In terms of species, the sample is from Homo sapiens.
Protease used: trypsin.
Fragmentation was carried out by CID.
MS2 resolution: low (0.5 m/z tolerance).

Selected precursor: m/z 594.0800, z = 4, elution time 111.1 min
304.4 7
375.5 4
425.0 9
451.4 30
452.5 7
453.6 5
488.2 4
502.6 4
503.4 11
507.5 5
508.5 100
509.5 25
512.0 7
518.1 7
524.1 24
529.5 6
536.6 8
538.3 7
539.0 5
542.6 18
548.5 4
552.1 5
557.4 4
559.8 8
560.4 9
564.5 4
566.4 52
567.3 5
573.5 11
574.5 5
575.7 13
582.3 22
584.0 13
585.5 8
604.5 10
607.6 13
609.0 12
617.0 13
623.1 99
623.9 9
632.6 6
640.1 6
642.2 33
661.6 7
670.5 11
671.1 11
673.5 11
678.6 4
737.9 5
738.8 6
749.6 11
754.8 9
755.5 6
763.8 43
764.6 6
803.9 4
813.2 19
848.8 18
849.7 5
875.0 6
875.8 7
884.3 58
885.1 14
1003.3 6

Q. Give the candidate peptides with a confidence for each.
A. EDLYEAADK(+304.21)WVAAVGK(+304.21)
Conf.: almost certain, 99%

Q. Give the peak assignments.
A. 451.4 y1+ +K(+304.21), 508.5 y2+ +G, 607.6 y3+ +V, 304.4 y3++, 678.6 y4+ +A, 749.6 y5+ +A, 375.5 y5++, 425.0 y6++ +V, 575.7 y11+++, 670.5 b9++, 763.8 b10++ +W, 813.2 b11++ +V, 884.3 b13++ +AA, 503.4 b4-H2O+, 848.8 b12++ or y6+, 452.5 y1+ 13C, 509.5 y2+ 13C

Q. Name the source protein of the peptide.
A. Prostaglandin E synthase 2 (PTGES2, Q9H7Z7), residues 305 to 320.